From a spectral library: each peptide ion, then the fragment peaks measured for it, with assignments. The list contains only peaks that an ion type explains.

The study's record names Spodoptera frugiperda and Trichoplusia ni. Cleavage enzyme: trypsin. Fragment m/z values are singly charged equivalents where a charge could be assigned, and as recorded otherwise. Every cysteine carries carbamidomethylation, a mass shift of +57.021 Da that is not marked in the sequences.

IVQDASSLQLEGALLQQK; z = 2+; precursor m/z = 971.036
1127.643(100) "y10"
999.587(84) "y9"
757.452(82) "y7"
516.314(74) "y4"
185.164(60) "a2"
1240.724(55) "y11"
886.502(49) "y8"
244.094(35) "internal-QD"
386.207(35) "y3-NH3"
629.398(34) "y5"
1327.750(33) "y12"
385.219(33) "y3-H2O"
1110.623(32) "y10-NH3"
403.232(31) "y3"
213.160(27) "b2"
258.144(20) "y2-NH3"
527.286(19) "b5"
499.278(18) "y4-NH3"
147.113(15) "y1"
Estimated probability: 99%

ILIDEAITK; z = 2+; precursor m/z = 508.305
789.436(100) "y7"
199.181(52) "a2"
676.352(35) "y6"
902.521(35) "y8"
227.176(23) "b2"
429.198(19) "internal-IDEA"
561.325(11) "y5"
248.161(10) "y2"
316.114(8) "internal-DEA"
432.282(7) "y4"
361.245(6) "y3"
358.161(4) "internal-IDE"
229.119(3) "internal-ID"
771.429(2) "y7-H2O"
245.077(2) "internal-DE"
147.113(2) "y1"
230.150(2) "y2-H2O"
655.367(1) "b6"
314.172(1) "internal-EAI"
658.336(1) "y6-H2O"
342.204(1) "internal-LID"
129.103(1) "y1-H2O"
Estimated probability: 99%